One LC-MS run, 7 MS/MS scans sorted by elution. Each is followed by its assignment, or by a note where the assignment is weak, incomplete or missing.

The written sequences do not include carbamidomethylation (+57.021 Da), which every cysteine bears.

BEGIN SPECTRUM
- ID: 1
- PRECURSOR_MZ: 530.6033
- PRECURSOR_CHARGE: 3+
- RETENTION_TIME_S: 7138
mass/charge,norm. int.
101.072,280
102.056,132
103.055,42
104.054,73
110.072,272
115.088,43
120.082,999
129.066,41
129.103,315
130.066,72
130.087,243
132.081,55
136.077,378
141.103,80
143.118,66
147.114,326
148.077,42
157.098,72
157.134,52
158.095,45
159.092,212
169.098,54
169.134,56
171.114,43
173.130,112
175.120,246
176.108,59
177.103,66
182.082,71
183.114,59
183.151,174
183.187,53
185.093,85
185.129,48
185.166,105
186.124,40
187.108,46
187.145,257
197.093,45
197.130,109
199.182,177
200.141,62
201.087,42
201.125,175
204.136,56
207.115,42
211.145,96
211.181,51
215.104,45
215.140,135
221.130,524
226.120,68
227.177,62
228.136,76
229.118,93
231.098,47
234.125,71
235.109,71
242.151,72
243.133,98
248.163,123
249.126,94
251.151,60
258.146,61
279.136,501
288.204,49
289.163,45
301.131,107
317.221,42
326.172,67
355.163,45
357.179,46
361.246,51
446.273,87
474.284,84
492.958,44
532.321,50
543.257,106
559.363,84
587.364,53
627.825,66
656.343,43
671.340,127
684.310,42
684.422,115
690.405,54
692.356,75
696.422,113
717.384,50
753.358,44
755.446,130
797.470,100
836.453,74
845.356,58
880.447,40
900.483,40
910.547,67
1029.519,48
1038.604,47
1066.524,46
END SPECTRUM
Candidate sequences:
* TFSPQEISSMVLTK plus a sodium ion in place of a proton (+21.982 Da), site not determined (40%)
* something unlisted (60%)
Observed mass: 1588.788 Da
Ion assignments:
* 101.07 = Q immonium
* 104.05 = M immonium
* 120.08 = F immonium
* 129.10 = y1-H2O
* 130.09 = y1-NH3
* 147.11 = y1
* 221.13 = a2
* 248.16 = y2
* 249.13 = b2
* 361.25 = y3
* 543.26 = b5-H2O
* 627.83 = y11++
* 671.34 = y12++
* 1029.52 = y9

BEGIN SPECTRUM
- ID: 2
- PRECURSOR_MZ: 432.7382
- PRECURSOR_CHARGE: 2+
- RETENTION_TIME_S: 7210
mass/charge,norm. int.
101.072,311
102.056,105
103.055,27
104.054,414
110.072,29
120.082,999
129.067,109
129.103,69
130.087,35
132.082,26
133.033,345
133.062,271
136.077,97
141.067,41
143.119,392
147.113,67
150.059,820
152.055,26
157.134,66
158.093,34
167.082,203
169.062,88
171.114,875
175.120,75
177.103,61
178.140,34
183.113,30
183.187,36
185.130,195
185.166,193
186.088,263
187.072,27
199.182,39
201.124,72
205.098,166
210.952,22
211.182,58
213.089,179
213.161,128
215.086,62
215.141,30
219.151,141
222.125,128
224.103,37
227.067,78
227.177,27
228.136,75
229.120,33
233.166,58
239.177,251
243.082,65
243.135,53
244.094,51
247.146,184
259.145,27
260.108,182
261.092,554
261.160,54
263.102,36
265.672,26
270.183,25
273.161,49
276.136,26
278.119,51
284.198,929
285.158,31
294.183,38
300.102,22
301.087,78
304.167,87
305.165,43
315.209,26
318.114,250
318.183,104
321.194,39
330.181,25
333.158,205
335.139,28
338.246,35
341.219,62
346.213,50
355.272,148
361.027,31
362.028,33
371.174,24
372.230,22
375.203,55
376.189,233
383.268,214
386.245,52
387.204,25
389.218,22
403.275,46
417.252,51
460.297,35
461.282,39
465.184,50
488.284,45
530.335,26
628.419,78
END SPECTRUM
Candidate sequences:
* VALVFGQM (98%)
Source protein: ATP synthase subunit beta (ATP2, A0A1D8PKZ9)
Taxon: Candida albicans
Observed mass: 863.462 Da
Cleavage: one end was not made by the enzyme
Ion assignments:
* 101.07 = Q immonium
* 104.05 = M immonium
* 120.08 = F immonium
* 143.12 = a2
* 150.06 = y1
* 157.13 = int. AL-CO
* 158.09 = int. GQ-CO
* 171.11 = b2
* 177.10 = int. FG-CO
* 185.13 = int. AL
* 185.17 = int. LV-CO
* 186.09 = int. GQ
* 205.10 = int. FG
* 213.16 = int. LV
* 219.15 = int. VF-CO
* 247.15 = int. VF
* 260.11 = y2-H2O
* 261.09 = y2-NH3
* 278.12 = y2
* 284.20 = b3
* 304.17 = int. VFG
* 318.11 = y3-NH3
* 333.16 = int. FGQ
* 335.14 = y3
* 355.27 = a4
* 383.27 = b4
* 417.25 = int. LVFG
* 465.18 = y4-NH3
* 530.34 = b5

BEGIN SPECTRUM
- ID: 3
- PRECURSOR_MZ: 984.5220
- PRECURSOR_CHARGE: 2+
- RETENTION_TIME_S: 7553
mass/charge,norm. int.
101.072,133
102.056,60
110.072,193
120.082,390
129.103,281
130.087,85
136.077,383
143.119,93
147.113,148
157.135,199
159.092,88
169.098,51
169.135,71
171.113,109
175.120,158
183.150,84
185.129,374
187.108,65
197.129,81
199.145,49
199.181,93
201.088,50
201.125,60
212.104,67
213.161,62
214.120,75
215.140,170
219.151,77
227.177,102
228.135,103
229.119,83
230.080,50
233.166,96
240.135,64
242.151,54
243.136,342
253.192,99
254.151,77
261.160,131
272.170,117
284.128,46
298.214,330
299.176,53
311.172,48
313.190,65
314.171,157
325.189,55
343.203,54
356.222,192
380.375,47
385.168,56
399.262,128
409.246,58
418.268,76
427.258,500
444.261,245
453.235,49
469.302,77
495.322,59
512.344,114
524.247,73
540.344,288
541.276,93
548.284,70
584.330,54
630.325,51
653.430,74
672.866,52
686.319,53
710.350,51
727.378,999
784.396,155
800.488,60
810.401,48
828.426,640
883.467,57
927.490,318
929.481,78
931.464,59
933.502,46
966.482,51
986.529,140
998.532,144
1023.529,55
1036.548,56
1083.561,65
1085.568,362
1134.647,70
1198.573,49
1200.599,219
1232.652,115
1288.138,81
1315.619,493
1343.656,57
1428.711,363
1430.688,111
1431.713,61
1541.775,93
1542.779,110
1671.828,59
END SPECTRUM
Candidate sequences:
* ALLELLDDSAVTPGETRPA (99%)
Source protein: Lipid-binding protein (PIL1, A0A1D8PDD1)
Taxon: Candida albicans
Observed mass: 1967.029 Da
Cleavage: one end was not made by the enzyme
Ion assignments:
* 102.06 = E immonium
* 143.12 = int. AV-CO
* 157.14 = a2
* 169.10 = y2-H2O
* 171.11 = int. AV
* 185.13 = b2
* 187.11 = y2
* 199.18 = int. LL-CO
* 201.13 = int. VT
* 215.14 = int. LE-CO
* 227.18 = int. LL
* 229.12 = int. LD
* 243.14 = int. LE
* 284.13 = int. PGE
* 298.21 = b3
* 356.22 = int. LLE
* 399.26 = a4
* 409.25 = b4-H2O
* 427.26 = b4
* 444.26 = y4
* 469.30 = int. LLEL
* 512.34 = a5
* 540.34 = b5
* 541.28 = int. PGETR
* 630.33 = y6
* 653.43 = b6
* 710.35 = y7-NH3
* 727.38 = y7
* 810.40 = y8-H2O
* 828.43 = y8
* 883.47 = b8
* 927.49 = y9
* 998.53 = y10
* 1023.53 = b10-H2O
* 1085.57 = y11
* 1200.60 = y12
* 1315.62 = y13
* 1428.71 = y14
* 1541.78 = y15
* 1542.78 = y15 M+1

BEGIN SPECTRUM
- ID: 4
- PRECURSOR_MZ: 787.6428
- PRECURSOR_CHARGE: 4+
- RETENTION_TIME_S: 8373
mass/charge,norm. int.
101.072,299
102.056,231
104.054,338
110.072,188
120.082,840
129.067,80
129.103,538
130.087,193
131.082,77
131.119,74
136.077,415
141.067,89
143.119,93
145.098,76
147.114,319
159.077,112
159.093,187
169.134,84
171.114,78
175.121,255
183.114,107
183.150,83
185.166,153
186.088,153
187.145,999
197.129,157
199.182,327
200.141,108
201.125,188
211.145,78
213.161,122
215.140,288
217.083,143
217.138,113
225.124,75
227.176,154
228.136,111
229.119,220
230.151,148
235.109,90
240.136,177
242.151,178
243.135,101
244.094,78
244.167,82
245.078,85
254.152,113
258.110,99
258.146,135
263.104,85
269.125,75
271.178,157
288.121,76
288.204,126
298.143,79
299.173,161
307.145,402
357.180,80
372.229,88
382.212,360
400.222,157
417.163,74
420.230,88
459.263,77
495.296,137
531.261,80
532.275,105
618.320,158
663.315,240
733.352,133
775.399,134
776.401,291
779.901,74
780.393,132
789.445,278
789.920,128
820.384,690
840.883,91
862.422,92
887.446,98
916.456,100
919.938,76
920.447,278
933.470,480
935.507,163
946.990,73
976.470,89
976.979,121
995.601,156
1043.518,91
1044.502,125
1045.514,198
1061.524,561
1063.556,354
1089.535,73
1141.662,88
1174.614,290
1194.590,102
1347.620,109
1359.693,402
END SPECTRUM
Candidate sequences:
* GTVLLHNAQEMLDFTKGEEQQLDQLCK via the M+2 peak (90%)
Source protein: CCT-theta (CCT8, Q5AB74)
Taxon: Candida albicans
Observed mass: 3146.542 Da (M+2 peak)
Ion assignments:
* 101.07 = Q immonium
* 102.06 = E immonium
* 104.05 = M immonium
* 110.07 = H immonium
* 120.08 = F immonium
* 129.10 = y1-H2O
* 130.09 = y1-NH3
* 131.08 = a2
* 141.07 = b2-H2O
* 147.11 = y1
* 159.08 = b2
* 230.15 = a3
* 240.14 = b3-H2O
* 258.15 = b3
* 307.15 = y2
* 357.18 = int. QLD
* 420.23 = y3
* 531.26 = y4-NH3
* 663.32 = y5
* 776.40 = y6
* 862.42 = y14++
* 919.94 = y15++
* 920.45 = y15++ M+1
* 976.47 = y16++
* 976.98 = y16++ M+1
* 1063.56 = b10
* 1194.59 = b11
* 1347.62 = y11

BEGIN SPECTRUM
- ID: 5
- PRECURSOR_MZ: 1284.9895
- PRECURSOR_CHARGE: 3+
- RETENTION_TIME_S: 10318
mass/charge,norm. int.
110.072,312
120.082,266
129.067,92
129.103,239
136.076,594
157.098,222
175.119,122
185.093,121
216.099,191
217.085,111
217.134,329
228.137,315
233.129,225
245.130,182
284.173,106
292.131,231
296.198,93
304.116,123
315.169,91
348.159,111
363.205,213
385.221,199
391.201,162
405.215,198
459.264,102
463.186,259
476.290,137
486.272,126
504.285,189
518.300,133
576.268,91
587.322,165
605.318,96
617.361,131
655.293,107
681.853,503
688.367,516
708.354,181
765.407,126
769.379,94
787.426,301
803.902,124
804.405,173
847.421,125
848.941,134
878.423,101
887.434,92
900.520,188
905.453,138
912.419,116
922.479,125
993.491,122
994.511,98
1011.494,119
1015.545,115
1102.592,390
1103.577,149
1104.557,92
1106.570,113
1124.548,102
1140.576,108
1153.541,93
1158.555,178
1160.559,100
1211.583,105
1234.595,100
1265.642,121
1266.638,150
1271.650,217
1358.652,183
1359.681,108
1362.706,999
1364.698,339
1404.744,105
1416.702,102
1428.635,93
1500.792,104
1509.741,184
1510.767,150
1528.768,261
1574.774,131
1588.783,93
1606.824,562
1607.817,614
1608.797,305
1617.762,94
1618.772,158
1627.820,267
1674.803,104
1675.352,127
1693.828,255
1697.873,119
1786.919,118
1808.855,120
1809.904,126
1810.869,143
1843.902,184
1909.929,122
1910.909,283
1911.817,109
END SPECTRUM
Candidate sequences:
* VGAYLLSDMAHISGLVSAGVTDSPFPYSDIVTTTTHK via the M+2 peak (99%)
Source protein: Serine hydroxymethyltransferase (SHM1, A0A1D8PRB3)
Taxon: Candida albicans
Observed mass: 3851.947 Da (M+2 peak)
Ion assignments:
* 110.07 = H immonium
* 120.08 = F immonium
* 129.07 = int. GA
* 129.10 = a2
* 136.08 = Y immonium
* 157.10 = b2
* 185.09 = int. SP
* 216.10 = int. SAG
* 217.09 = int. TD
* 217.13 = int. PF-CO
* 228.14 = b3
* 245.13 = int. PF
* 284.17 = y2
* 292.13 = int. GAY
* 304.12 = int. TDS
* 315.17 = int. VSAG
* 348.16 = int. PYS
* 363.21 = a4
* 385.22 = y3
* 391.20 = b4
* 405.22 = int. GAYL
* 463.19 = int. PYSD
* 476.29 = a5
* 486.27 = y4
* 504.29 = b5
* 576.27 = int. PYSDI
* 587.32 = y5
* 617.36 = b6
* 681.85 = y12++
* 688.37 = y6
* 708.35 = b14++
* 787.43 = y7
* 803.90 = y14++
* 804.41 = y14++ M+1
* 847.42 = y15++
* 848.94 = b17-H2O++
* 900.52 = y8
* 1015.55 = y9
* 1102.59 = y10
* 1153.54 = y22-NH3++
* 1158.56 = b11
* 1265.64 = y11
* 1266.64 = y11 M+1
* 1271.65 = b12
* 1358.65 = b13
* 1362.71 = y12
* 1500.79 = a15
* 1509.74 = y13
* 1510.77 = b15-H2O
* 1528.77 = b15
* 1588.78 = y14-H2O
* 1606.82 = y14
* 1607.82 = y14 M+1
* 1608.80 = y31-H2O++
* 1617.76 = y31++
* 1627.82 = b16
* 1693.83 = y15
* 1808.86 = y16
* 1843.90 = b36-H2O++
* 1909.93 = y17

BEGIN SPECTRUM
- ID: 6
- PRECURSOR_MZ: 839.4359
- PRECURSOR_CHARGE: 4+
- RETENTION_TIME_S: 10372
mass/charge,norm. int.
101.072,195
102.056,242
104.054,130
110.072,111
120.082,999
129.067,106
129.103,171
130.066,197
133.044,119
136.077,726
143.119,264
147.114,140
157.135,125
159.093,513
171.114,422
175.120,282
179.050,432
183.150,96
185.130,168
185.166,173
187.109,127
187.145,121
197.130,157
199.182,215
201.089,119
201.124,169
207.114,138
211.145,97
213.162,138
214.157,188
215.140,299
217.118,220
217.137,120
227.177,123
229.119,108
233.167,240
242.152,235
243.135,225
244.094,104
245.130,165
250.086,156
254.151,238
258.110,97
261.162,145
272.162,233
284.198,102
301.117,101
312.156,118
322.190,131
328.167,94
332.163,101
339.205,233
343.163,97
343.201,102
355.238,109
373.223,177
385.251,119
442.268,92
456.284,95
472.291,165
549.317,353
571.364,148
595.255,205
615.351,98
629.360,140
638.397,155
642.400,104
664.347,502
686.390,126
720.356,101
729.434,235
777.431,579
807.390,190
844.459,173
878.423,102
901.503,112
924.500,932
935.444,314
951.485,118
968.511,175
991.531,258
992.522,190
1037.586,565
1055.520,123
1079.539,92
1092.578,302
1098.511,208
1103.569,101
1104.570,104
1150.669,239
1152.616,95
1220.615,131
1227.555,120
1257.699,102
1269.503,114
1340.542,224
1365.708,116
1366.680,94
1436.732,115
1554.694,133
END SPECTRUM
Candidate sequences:
* VLGVHIIGPNAGEMIAEAGLALEYGASTEDISR via the M+1 peak (90%)
Source protein: Dihydrolipoyl dehydrogenase (LPD1, Q59RQ6)
Taxon: Candida albicans
Observed mass: 3353.714 Da (M+1 peak)
Ion assignments:
* 102.06 = E immonium
* 104.05 = M immonium
* 110.07 = H immonium
* 136.08 = Y immonium
* 175.12 = y1
* 185.17 = a2
* 213.16 = b2
* 245.13 = y2-NH3
* 629.36 = b13++
* 720.36 = y6
* 807.39 = y7
* 878.42 = y8
* 935.44 = y9
* 1098.51 = y10
* 1227.56 = y11
* 1257.70 = b13

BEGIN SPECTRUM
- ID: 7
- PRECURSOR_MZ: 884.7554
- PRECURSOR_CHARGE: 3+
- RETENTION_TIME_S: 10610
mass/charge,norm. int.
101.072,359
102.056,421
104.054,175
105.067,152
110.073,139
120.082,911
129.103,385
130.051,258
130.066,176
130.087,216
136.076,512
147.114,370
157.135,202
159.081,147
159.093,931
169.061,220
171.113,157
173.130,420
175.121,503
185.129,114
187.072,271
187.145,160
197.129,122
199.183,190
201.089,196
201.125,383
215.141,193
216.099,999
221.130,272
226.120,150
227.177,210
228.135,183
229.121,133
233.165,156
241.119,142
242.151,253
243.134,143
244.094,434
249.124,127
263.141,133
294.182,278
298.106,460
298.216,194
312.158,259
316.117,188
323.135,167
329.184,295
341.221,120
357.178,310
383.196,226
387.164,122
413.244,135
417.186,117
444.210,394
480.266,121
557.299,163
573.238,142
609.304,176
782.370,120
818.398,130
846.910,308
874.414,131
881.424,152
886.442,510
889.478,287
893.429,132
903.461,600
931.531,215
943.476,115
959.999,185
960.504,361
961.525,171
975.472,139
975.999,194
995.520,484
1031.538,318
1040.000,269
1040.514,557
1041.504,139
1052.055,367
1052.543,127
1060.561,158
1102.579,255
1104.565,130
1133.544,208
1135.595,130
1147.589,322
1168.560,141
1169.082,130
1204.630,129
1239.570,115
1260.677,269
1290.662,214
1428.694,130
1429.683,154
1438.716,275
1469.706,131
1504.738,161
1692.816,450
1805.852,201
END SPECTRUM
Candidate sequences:
* EGEAWEAVLTHTFN[+0.9840]SEQLEWFK (55%)
* EGEAWEAVLTHTFNSEQ[+0.9840]LEWFK (20%)
* something unlisted (25%)
Observed mass: 2651.244 Da
Ion assignments under the best match:
* 101.07 = Q immonium
* 102.06 = a1
* 110.07 = H immonium
* 120.08 = F immonium
* 129.10 = y1-H2O
* 130.09 = y1-NH3
* 147.11 = y1
* 159.08 = a2
* 159.09 = W immonium
* 169.06 = b2-H2O
* 187.07 = b2
* 294.18 = y2
* 298.11 = b3-H2O
* 316.12 = b3
* 413.24 = int. EAVL
* 480.27 = y3
* 573.24 = b5
* 609.30 = y4
* 976.00 = y16++
* 1040.51 = y17++
* 1133.54 = y18++
* 1169.08 = y19++
* 1429.68 = y11

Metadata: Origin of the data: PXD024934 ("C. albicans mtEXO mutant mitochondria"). The sample was obtained from Candida albicans. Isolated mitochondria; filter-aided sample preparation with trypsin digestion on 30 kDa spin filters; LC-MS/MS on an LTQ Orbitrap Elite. Conditions of this sample: material: isolated mitochondria; extract: FASP trypsin digest. Protease: trypsin. MS/MS on LTQ Orbitrap Elite, fragmentation by HCD.